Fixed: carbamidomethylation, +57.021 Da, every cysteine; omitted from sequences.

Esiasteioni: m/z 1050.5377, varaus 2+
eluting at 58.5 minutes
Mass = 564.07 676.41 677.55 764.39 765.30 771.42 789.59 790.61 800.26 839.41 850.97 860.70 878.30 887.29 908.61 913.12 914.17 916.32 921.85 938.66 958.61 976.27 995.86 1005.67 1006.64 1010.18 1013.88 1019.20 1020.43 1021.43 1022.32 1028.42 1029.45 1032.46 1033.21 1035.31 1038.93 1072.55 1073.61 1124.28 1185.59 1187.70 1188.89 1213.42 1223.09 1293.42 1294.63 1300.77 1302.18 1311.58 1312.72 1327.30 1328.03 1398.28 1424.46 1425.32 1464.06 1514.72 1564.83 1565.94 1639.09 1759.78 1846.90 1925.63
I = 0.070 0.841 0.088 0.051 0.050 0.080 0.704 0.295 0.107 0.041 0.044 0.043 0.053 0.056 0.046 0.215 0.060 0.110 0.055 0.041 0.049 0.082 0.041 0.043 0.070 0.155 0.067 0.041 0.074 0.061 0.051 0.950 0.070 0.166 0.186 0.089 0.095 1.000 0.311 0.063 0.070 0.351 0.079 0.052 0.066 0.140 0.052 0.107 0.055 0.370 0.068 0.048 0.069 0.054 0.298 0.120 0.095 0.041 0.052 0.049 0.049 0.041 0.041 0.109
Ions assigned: {"676.41": "y6", "789.59": "y7", "1072.55": "y10", "1187.70": "y11", "1300.77": "y12", "800.26": "b7", "913.12": "b8", "1028.42": "b9", "1311.58": "b12", "1424.46": "b13", "1925.63": "b18", "771.42": "y7-H2O", "958.61": "y9-NH3", "1293.42": "b12-H2O", "677.55": "y6 isotope", "790.61": "y7 isotope", "914.17": "b8 isotope", "1029.45": "b9 isotope", "1073.61": "y10 isotope", "1188.89": "y11 isotope", "1312.72": "b12 isotope", "1425.32": "b13 isotope"}
Best match: SVFSDTYLDPSVLPAGYIR - secure, 99%
Modifications: none | Precursor error: +1.6 ppm | Matched intensity: 70% | Backbone bonds with an ion: 6 of 18 | Observed mass: 2099.061 Da | Stretches of unproven order: S1-Y7, P10-V12, P14-I18

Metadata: Species sampled: Verticillium longisporum. Experimental condition: strain: Vl43; material: culture supernatant (exoproteome); medium: simulated xylem medium; time: 4 days in test medium after 4 days pre-culture. The protein sample was treated with trypsin for digestion. MS instrument: LTQ Orbitrap Velos | fragmentation: CID. MS2 resolution: low (0.5 m/z tolerance).